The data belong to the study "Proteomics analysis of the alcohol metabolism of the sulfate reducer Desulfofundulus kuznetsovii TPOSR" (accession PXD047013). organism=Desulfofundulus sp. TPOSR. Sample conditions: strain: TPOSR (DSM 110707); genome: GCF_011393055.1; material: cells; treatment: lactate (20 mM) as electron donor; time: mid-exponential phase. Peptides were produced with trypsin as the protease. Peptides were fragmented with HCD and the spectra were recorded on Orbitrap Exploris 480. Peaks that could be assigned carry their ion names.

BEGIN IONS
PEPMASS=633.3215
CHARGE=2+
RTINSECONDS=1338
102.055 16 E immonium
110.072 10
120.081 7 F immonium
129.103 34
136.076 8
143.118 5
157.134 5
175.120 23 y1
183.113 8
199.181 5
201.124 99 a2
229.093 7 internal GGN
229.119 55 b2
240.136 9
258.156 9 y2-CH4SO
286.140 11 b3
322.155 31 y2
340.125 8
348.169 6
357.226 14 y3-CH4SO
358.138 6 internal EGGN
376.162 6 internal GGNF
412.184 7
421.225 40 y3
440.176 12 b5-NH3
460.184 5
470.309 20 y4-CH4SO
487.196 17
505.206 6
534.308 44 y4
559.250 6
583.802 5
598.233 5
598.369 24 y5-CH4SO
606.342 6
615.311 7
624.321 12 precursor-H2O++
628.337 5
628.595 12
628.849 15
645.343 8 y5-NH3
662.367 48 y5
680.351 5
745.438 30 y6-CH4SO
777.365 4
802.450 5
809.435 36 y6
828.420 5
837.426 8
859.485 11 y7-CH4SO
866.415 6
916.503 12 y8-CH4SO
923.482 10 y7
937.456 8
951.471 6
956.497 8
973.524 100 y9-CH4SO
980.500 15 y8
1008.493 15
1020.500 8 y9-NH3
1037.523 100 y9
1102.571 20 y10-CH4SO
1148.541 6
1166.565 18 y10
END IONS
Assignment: VEGGNFQLVM(+15.99)R
P(correct): 99%
Molecular formula: C54H88N16O17S
Precursor error: +4.0 ppm
Intensity explained: 76%
Backbone bonds with an ion: 10 of 10
Protein: UPF0251 protein SAMN02745219_01049 (SAMN02745219_01049, A0A1M6DY21)
Stretches of unproven order: none